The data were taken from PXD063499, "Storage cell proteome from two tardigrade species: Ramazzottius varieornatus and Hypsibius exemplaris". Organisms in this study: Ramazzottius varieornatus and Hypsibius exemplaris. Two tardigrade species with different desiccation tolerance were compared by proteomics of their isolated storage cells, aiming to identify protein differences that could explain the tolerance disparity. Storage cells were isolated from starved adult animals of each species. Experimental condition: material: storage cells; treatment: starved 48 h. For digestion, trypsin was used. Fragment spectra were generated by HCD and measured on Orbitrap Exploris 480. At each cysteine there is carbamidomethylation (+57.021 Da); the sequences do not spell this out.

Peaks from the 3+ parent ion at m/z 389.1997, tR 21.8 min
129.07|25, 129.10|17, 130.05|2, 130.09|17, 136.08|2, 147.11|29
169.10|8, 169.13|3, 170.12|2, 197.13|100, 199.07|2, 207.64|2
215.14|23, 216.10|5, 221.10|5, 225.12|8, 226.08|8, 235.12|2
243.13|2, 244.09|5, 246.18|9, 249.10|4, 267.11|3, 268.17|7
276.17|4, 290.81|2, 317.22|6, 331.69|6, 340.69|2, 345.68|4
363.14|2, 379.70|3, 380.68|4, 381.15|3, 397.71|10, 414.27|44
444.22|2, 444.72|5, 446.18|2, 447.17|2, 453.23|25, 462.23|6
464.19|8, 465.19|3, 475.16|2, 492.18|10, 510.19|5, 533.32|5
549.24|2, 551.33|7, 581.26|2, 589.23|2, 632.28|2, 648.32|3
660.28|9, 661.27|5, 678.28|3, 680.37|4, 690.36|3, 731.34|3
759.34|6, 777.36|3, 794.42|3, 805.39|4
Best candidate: EIENEHPAVK
Certainty: 0.60
Runners-up: ELENEHPAVK (prob. 0.35)
The sequence fits with Ile and with Leu.
Marked peaks (first sequence): 129.10 = y_1-H2O | 130.09 = y_1-NH3 | 147.11 = y_1 | 207.64 = y_4²⁺ | 215.14 = a_2 | 225.12 = b_2-H2O | 243.13 = b_2 | 246.18 = y_2 | 268.17 = int. PAV | 276.17 = y_5²⁺ | 317.22 = y_3 | 331.69 = y_6-H2O²⁺ | 340.69 = y_6²⁺ | 363.14 = int. NEH-H2O | 381.15 = int. NEH | 397.71 = y_7²⁺ | 414.27 = y_4 | 453.23 = y_8-H2O²⁺ | 462.23 = y_8²⁺ | 510.19 = int. ENEH | 551.33 = y_5 | 680.37 = y_6 | 794.42 = y_7